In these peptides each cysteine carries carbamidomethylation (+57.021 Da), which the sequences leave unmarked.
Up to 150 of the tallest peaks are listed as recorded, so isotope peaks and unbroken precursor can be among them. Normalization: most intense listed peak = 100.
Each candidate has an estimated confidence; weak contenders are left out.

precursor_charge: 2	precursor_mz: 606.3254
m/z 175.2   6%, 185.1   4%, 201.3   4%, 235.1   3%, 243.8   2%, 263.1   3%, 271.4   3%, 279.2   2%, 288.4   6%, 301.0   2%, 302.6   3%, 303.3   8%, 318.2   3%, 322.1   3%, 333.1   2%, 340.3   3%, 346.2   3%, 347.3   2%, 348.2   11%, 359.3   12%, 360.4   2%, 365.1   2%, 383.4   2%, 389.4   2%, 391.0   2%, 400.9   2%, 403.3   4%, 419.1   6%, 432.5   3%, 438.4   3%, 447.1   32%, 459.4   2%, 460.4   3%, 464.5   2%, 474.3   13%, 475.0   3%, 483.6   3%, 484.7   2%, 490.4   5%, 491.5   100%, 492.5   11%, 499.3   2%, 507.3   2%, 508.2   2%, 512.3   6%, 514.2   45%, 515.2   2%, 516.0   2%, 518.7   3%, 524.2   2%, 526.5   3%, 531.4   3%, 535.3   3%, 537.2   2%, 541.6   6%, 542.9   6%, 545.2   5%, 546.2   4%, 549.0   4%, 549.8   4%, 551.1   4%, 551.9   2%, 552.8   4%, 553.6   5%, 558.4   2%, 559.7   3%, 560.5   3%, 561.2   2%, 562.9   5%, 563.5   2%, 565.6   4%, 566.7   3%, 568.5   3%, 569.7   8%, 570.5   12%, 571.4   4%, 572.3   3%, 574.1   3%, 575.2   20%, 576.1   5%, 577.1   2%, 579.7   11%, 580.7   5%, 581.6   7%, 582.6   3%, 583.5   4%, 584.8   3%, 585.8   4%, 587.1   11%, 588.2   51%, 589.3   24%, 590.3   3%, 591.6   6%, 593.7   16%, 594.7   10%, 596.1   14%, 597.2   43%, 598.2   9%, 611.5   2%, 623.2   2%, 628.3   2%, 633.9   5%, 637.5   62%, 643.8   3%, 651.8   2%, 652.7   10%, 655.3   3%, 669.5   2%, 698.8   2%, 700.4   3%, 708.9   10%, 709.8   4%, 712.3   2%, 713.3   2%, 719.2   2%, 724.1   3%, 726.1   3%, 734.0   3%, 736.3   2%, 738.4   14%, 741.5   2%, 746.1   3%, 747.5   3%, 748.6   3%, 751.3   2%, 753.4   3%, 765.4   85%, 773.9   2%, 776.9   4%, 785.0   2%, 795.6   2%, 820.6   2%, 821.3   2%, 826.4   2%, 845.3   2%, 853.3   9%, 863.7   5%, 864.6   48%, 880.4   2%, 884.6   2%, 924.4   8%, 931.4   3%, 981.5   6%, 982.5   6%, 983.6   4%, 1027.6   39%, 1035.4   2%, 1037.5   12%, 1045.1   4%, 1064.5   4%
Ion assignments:
175.2	y1
288.4	y2
348.2	b3
359.3	y3
360.4	y3 isotope
447.1	b4
474.3	y4
514.2	y8 2+
575.2	b5
576.1	b5 isotope
597.2	prec-H2O 2+
637.5	y5
738.4	b6
765.4	y6
853.3	b7
864.6	y7
1027.6	y8
1037.5	b9
Leading candidate: ALYVQYDALR, 0.99
PTMs: none
Chemical formula: C56H86N14O16
Calculated mass: 1210.6346 Da
Precursor mass error: +1.3 ppm
Bond coverage: 8 of 9
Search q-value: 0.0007
Residues whose order the peaks leave open: A1-L2

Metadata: Sample: Verticillium longisporum. Sample details: strain: Vl43; material: culture supernatant (exoproteome); medium: simulated xylem medium; time: 4 days in test medium after 4 days pre-culture. Peptides were produced with trypsin as the protease. Instrument used: LTQ Orbitrap Velos. Fragmentation used: CID. The fragment scans are low resolution (about ±0.5 m/z).